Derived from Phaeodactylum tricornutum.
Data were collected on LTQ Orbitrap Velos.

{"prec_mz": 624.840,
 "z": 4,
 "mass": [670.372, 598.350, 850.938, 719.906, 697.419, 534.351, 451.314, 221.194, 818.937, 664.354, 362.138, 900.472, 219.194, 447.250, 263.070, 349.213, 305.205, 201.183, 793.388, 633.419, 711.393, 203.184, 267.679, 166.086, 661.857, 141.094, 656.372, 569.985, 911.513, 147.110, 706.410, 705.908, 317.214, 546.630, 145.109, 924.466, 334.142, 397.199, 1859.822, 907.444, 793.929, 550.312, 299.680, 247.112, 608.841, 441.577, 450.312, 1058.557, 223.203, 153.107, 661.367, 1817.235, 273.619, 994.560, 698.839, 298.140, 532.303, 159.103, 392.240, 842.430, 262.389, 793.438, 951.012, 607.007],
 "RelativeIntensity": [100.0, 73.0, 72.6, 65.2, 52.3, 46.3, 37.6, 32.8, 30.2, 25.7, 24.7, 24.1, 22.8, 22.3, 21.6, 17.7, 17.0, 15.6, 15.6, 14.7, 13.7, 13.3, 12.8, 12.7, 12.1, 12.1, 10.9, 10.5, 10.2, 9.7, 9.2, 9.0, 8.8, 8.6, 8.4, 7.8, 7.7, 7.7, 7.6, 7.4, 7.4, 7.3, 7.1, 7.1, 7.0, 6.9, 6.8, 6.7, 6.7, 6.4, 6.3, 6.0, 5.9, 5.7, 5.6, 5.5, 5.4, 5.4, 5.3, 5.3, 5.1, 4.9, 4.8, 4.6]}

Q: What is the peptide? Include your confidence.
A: [+304.2054]-SGTNENK[+304.2054]VM[+15.9949]DVVM[+15.9949]K[+304.2054]
Confidence in the match: 99%

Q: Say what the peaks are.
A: 247.112 -> internal VM[+15.9949] | 263.070 -> internal M[+15.9949]D | 267.679 -> y2-CH4SO++ | 299.680 -> y2++ | 317.214 -> y3-CH4SO++ | 349.213 -> y3++ | 362.138 -> internal VM[+15.9949]D | 392.240 -> b1 | 447.250 -> y5-H2O++ | 451.314 -> y1 | 532.303 -> b3-H2O | 534.351 -> y2-CH4SO | 550.312 -> b3 | 598.350 -> y2 | 608.841 -> prec-CH4SO++++ | 633.419 -> y3-CH4SO | 661.367 -> b7-H2O++ | 661.857 -> b7-NH3++ | 664.354 -> b4 | 670.372 -> b7++ | 697.419 -> y3 | 711.393 -> b8-NH3++ | 719.906 -> b8++ | 842.430 -> b10-NH3++ | 850.938 -> b10++ | 900.472 -> b11++ | 907.444 -> b6 | 911.513 -> y5 | 994.560 -> y6-CH4SO | 1058.557 -> y6

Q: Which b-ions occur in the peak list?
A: b1, b3, b4, b6, b7, b8, b10 and b11.

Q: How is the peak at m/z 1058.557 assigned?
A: The peak at m/z 1058.557 belongs to y6, i.e. the last 6 residues (MDVVMK), charge 1+.